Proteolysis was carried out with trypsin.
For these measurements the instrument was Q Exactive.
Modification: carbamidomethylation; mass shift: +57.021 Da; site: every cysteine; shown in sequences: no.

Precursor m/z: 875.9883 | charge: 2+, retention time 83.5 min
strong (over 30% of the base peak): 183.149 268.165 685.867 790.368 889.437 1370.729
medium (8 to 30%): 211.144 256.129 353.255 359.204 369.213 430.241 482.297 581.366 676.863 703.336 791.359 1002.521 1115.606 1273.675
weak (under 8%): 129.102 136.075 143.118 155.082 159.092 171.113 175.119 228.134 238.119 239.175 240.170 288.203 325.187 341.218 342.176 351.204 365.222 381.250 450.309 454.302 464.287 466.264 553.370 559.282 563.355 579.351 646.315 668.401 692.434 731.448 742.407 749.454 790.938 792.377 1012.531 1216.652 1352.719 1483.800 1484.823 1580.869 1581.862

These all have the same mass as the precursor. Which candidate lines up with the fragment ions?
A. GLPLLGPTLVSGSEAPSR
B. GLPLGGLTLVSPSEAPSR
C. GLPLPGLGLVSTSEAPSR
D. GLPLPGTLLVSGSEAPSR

Select D (GLPLPGTLLVSGSEAPSR).

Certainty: very strong, 99%
Explained peaks: 143.118 [a2], 155.082 [int PG], 171.113 [b2], 175.119 [y1], 183.149 [int LP-28], 211.144 [int LP], 238.119 [int PGT-18], 240.170 [a3], 256.129 [int PGT], 268.165 [b3], 342.176 [y3-17], 353.255 [a4], 359.204 [y3], 369.213 [int LPGT], 381.250 [b4], 430.241 [y4], 466.264 [int PLPGT], 482.297 [int PGTLL], 559.282 [y5], 579.351 [int PLPGTL], 581.366 [int PGTLLV], 646.315 [y6], 676.863 [y14-18^2+], 685.867 [y14^2+], 703.336 [y7], 731.448 [b8-18], 742.407 [y15^2+], 749.454 [b8], 790.368 [y8], 790.938 [y16^2+], 889.437 [y9], 1002.521 [y10], 1115.606 [y11], 1216.652 [y12], 1273.675 [y13], 1352.719 [y14-18], 1370.729 [y14], 1483.800 [y15], 1580.869 [y16], 1581.862 [y16 M+1]